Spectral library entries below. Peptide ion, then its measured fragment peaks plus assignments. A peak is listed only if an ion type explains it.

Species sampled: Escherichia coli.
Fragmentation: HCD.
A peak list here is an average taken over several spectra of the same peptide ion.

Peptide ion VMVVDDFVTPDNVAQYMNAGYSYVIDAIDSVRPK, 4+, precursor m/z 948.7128
| 1113.628 | 100.00 | <y10>
| 327.130 | 72.27 | <internal PDN>
| 330.185 | 67.94 | <b3>
| 885.518 | 65.91 | <y8>
| 1462.793 | 58.43 | <y13>
| 1081.535 | 57.82 | <y19++>
| 1212.697 | 56.31 | <y11>
| 586.368 | 55.41 | <y5>
| 1000.005 | 50.28 | <y18++>
| 701.395 | 49.62 | <y6>
| 934.485 | 46.96 | <y17++>
| 1181.087 | 46.80 | <y21++>
| 806.375 | 41.71 | <b7>
| 426.198 | 36.44 | <internal PDNV>
| 841.943 | 34.44 | <y15++>
| 1682.876 | 33.71 | <y15>
| 1375.762 | 33.40 | <y12>
| 814.481 | 29.61 | <y7>
| 659.305 | 28.98 | <b6>
| 1145.565 | 28.70 | <y20++>
| 1006.492 | 28.55 | <b9>
| 1137.056 | 27.59 | <y20-NH3++>
| 625.295 | 26.84 | <internal PDNVAQ>
| 905.445 | 24.34 | <b8>
| 400.267 | 23.66 | <y3>
| 1172.564 | 23.60 | <y21-NH3++>
| 378.130 | 18.76 | <internal DDF>
| 788.362 | 18.60 | <b7-H2O>
| 428.175 | 18.10 | <internal TPDN>
| 497.234 | 17.83 | <internal PDNVA>
| 1625.846 | 17.34 | <y14>
| 363.167 | 16.83 | <internal AQY>
| 1393.684 | 16.60 | <y25++>
| 429.254 | 13.81 | <b4>
| 1753.920 | 13.31 | <y16>
| 641.295 | 13.18 | <b6-H2O>
| 445.210 | 12.97 | <internal MVVD>
| 1136.567 | 11.97 | <y20-H2O++>
| 544.281 | 11.91 | <b5>
| 429.196 | 11.76 | <internal VVDD>
| 362.171 | 11.54 | <internal DFV>
| 1867.971 | 11.23 | <y17>
| 330.131 | 11.09 | <internal VDD>
| 1332.617 | 10.73 | <b12>
| 409.155 | 10.19 | <internal YMN>
| 731.901 | 10.06 | <y13++>
| 813.430 | 10.02 | <y14++>
| 285.161 | 9.83 | <internal NVA>
| 401.263 | 8.86 | <a4>
| 263.103 | 8.72 | <internal DF>
P(correct): 99%

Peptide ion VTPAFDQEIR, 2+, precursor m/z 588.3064
| 488.247 | 100.00 | <y8++>
| 807.398 | 83.96 | <y6>
| 975.488 | 80.32 | <y8>
| 288.202 | 74.12 | <y2>
| 878.435 | 61.66 | <y7>
| 169.097 | 56.59 | <internal PA>
| 141.102 | 45.80 | <internal PA-CO>
| 173.128 | 44.04 | <a2>
| 120.081 | 32.56 | <F immonium>
| 660.330 | 31.19 | <y5>
| 201.123 | 28.97 | <b2>
| 545.303 | 28.53 | <y4>
| 175.119 | 24.51 | <y1>
| 431.190 | 9.59 | <internal PAFD>
| 316.165 | 6.91 | <internal PAF>
| 688.291 | 4.99 | <internal PAFDQE>
| 538.772 | 4.81 | <y9++>
| 417.245 | 4.39 | <y3>
| 158.092 | 3.47 | <y1-NH3>
| 171.113 | 3.00 | <internal TP-CO>
| 271.176 | 2.94 | <y2-NH3>
| 958.462 | 2.55 | <y8-NH3>
| 528.278 | 2.42 | <y4-NH3>
| 479.736 | 2.32 | <y8-NH3++>
| 199.107 | 2.32 | <internal TP>
| 270.144 | 2.28 | <internal TPA>
| 404.202 | 2.28 | <y6++>
| 101.071 | 2.06 | <Q immonium>
| 280.165 | 1.82 | <b3-H2O>
| 183.113 | 1.79 | <b2-H2O>
| 643.298 | 1.76 | <y5-NH3>
| 181.096 | 1.71 | <internal TP-H2O>
| 102.055 | 1.67 | <E immonium>
P(correct): 99%

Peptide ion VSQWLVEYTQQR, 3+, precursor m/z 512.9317
| 136.076 | 100.00 | <Y immonium>
| 695.347 | 83.35 | <y5>
| 824.390 | 77.00 | <y6>
| 532.284 | 75.78 | <y4>
| 159.113 | 41.36 | <a2>
| 431.237 | 40.53 | <y3>
| 175.119 | 37.21 | <y1>
| 614.331 | 25.68 | <b5>
| 806.378 | 25.54 | <y6-H2O>
| 303.177 | 23.85 | <y2>
| 515.261 | 22.72 | <y4-NH3>
| 187.108 | 21.74 | <b2>
| 216.098 | 20.52 | <internal SQ>
| 923.458 | 20.46 | <y7>
| 402.177 | 19.84 | <internal SQW>
| 501.246 | 19.12 | <b4>
| 300.170 | 18.93 | <internal WL>
| 159.092 | 18.35 | <W immonium>
| 272.176 | 14.99 | <internal WL-CO>
| 297.157 | 14.76 | <b3-H2O>
| 315.169 | 14.11 | <b3>
| 229.118 | 13.39 | <internal VE>
| 201.124 | 13.37 | <internal VE-CO>
| 286.152 | 12.23 | <y2-NH3>
| 399.239 | 12.12 | <internal WLV>
| 414.210 | 11.33 | <y3-NH3>
| 265.118 | 10.52 | <internal YT>
| 247.108 | 10.14 | <internal YT-H2O>
| 596.319 | 9.29 | <b5-H2O>
| 185.165 | 9.28 | <internal LV-CO>
| 586.334 | 9.03 | <a5>
| 473.251 | 8.12 | <a4>
| 905.446 | 8.11 | <y7-H2O>
| 597.309 | 7.77 | <b5-NH3>
| 677.336 | 7.76 | <y5-H2O>
| 213.160 | 7.34 | <internal LV>
| 678.327 | 6.63 | <y5-NH3>
| 230.114 | 6.27 | <internal TQ>
| 713.396 | 6.12 | <b6>
| 158.093 | 5.96 | <y1-NH3>
| 237.124 | 5.73 | <internal YT-CO>
| 287.151 | 5.71 | <y2-NH3 iso1>
| 1036.537 | 5.39 | <y8>
| 428.231 | 5.33 | <internal QWL>
| 384.166 | 5.09 | <internal SQW-H2O>
| 169.097 | 4.08 | <b2-H2O>
P(correct): 99%

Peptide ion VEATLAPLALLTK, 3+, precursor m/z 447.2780
| 545.365 | 100.00 | <y5>
| 300.155 | 71.13 | <b3>
| 229.118 | 63.54 | <b2>
| 755.500 | 61.17 | <y7>
| 248.160 | 60.01 | <y2>
| 147.113 | 48.60 | <y1>
| 658.449 | 46.21 | <y6>
| 129.102 | 44.94 | <y1-H2O>
| 201.123 | 42.18 | <a2>
| 383.192 | 34.88 | <b4-H2O>
| 474.329 | 26.08 | <y4>
| 102.055 | 25.84 | <E immonium>
| 496.276 | 17.80 | <b5-H2O>
| 361.244 | 15.87 | <y3>
| 230.150 | 15.32 | <y2-H2O>
| 401.203 | 14.09 | <b4>
| 585.324 | 13.61 | <b6>
| 514.287 | 13.34 | <b5>
| 130.086 | 12.72 | <y1-NH3>
| 567.312 | 11.87 | <b6-H2O>
| 378.254 | 10.91 | <y7++>
P(correct): 99%